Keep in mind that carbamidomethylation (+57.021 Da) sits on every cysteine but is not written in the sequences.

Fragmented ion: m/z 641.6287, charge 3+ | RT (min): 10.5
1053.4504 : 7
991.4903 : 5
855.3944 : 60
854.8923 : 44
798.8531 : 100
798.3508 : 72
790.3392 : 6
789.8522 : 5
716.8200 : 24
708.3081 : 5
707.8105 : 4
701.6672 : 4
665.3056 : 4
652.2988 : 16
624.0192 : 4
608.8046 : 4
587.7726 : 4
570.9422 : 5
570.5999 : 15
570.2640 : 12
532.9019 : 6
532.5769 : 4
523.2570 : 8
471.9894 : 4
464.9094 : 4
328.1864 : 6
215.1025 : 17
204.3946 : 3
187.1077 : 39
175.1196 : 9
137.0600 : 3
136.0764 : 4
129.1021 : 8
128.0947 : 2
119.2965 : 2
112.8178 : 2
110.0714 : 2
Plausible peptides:
#1 DVIYEEESRHHHSER, confident
Modifications: none | Chemical formula: C80H119N27O29 | Monoisotopic mass: 1921.8667 Da | Cleavages seen: 8 of 14 | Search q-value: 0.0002 | Neutral mass: 1921.864 Da | Order not fixed by the main ion series: D1-V2, S8-H10, H11-E14
Annotation:
175.1196	y1 +R
665.3056	y5
523.2570	y8^2 +SRH
587.7726	y9^2 +E
652.2988	y10^2 +E
716.8200	y11^2 +E
798.3508	y12^2 +Y
854.8923	y13^2 +I
570.2640	y13^3
215.1025	b2 +DV
328.1864	b3 +I
707.8105	y11-H2O^2
708.3081	y11-NH3^2
187.1077	a2
110.0714	immonium H
136.0764	immonium Y
570.5999	y13^3 M+1
798.8531	y12^2 M+1
855.3944	y13^2 M+1

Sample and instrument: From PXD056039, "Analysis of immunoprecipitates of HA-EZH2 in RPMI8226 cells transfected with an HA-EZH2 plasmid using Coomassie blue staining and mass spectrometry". The sample originates from Homo sapiens. Experimental condition: strain: RPMI8226; material: myeloma cell line immunoprecipitate; genotype: transfected with HA-EZH2 plasmid; treatment: anti-HA immunoprecipitation (bait HA-EZH2); extract: anti-HA immunoprecipitate, SDS-PAGE gel band, trypsin digest. Cleaved with trypsin. For these measurements the instrument was LTQ Orbitrap and fragmentation was done by HCD.